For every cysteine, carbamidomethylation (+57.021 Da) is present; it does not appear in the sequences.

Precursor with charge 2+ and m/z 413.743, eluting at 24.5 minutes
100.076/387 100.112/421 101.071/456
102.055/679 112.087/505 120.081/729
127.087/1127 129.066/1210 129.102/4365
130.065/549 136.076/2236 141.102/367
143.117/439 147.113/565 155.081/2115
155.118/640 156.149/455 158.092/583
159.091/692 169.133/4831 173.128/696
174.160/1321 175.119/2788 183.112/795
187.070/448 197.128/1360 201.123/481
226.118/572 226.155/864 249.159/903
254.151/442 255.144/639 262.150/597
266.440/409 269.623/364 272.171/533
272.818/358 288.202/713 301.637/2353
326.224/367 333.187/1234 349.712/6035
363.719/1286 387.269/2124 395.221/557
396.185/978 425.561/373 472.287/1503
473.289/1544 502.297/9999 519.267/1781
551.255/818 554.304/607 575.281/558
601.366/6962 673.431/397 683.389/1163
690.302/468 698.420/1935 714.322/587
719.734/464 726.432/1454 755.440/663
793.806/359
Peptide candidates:
#1 AGPVDVLR	0.99
Monoisotopic mass: 825.4709 Da
Cleavages seen: 7 of 7
Peptide ends: one end was not made by the enzyme
Labelled peaks: 101.071 -> a2, 112.087 -> immonium R-NH3, 127.087 -> internal-GP-CO, 129.066 -> b2, 155.081 -> internal-GP, 158.092 -> y1-NH3, 169.133 -> internal-PV-CO, 175.119 -> y1, 197.128 -> internal-PV, 226.118 -> b3, 254.151 -> internal-GPV, 288.202 -> y2, 349.712 -> y6++, 387.269 -> y3, 502.297 -> y4, 601.366 -> y5, 698.420 -> y6, 755.440 -> y7

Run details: The specimen is from Xenopus laevis. Sample details: material: calvaria bone (frontoparietal); time: stage NF60 (metamorphic tadpole). Enzyme used for proteolysis: trypsin. Fragmentation by HCD; spectra measured on Q Exactive HF-X.